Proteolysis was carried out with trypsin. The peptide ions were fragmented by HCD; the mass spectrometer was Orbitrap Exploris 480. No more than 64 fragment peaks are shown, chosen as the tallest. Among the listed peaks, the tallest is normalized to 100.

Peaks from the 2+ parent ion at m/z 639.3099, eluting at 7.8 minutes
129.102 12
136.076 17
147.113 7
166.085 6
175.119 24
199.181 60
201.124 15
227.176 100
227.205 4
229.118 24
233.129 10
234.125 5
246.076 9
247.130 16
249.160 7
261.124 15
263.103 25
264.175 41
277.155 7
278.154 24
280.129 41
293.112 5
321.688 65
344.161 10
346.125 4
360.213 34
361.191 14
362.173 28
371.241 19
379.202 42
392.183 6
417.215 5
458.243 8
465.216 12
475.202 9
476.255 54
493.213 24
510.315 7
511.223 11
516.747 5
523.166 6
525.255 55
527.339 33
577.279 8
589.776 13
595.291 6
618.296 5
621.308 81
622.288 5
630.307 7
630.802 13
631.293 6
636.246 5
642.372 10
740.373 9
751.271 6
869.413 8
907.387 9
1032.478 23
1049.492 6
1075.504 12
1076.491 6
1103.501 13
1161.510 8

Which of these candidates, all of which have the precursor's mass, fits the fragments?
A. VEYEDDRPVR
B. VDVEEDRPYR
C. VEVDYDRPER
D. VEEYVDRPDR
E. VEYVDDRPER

Selected: A, VEYEDDRPVR. b and y ions matched to peaks: 15 for A, 3 for B, 6 for C, 7 for D and 7 for E.

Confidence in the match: 0.99
What each peak is: [(321.688, "y5++"), (525.255, "y8++"), (379.202, "y6++"), (527.339, "y4+"), (175.119, "y1+"), (229.118, "b2+"), (1032.478, "y8-NH3+"), (371.241, "y3+"), (136.076, "imm. Y"), (201.124, "a2+"), (589.776, "y9++"), (1103.501, "b9+"), (630.802, "precursor-NH3++"), (1075.504, "a9+"), (642.372, "y5+"), (907.387, "b7+"), (740.373, "y6-NH3+"), (869.413, "y7-NH3+"), (1161.510, "y9-NH3+"), (630.307, "precursor-H2O++"), (510.315, "y4-NH3+"), (751.271, "b6+"), (392.183, "b3+"), (523.166, "internal YEDD"), (1049.492, "y8+"), (516.747, "y8-NH3++"), (636.246, "b5+")]